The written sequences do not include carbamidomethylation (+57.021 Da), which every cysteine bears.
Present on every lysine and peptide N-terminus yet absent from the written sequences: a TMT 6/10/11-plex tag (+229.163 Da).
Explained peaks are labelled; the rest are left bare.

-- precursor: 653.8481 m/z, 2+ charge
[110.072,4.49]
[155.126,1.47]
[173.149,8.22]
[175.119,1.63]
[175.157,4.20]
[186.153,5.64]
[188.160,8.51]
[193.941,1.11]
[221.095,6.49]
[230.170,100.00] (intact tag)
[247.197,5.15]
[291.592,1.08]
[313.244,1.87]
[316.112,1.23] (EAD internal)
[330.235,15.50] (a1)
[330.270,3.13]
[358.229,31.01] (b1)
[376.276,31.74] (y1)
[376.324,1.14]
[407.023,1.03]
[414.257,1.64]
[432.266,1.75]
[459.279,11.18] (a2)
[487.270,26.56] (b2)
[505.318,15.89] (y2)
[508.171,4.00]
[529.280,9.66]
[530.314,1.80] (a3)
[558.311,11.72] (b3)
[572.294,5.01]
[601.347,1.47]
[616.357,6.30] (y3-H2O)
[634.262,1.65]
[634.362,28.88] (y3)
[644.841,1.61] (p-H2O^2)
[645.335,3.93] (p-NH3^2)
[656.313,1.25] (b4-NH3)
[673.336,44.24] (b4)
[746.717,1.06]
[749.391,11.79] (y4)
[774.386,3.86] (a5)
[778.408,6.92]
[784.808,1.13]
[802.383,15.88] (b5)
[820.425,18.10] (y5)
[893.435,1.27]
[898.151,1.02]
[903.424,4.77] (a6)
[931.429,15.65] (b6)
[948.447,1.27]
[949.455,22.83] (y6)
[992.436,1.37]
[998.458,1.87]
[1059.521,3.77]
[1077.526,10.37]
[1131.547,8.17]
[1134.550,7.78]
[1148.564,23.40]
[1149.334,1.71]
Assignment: QEADEEK
Chance of being right: 0.99
Mods: only the fixed ones
Elemental formula: C49[13C]8H93N11[15N]2O21
Theoretical neutral mass: 1305.6818 Da
Precursor mass error: -0.1 ppm
Explained intensity: 74%
Cleavages seen: 6 of 6

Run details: Origin (species): Homo sapiens. Sample details: material: lysate mix of HEK293, K-562, HepG2 cells and placenta; method: kinobeads pull-down, TMT labelled. The sample was digested using trypsin.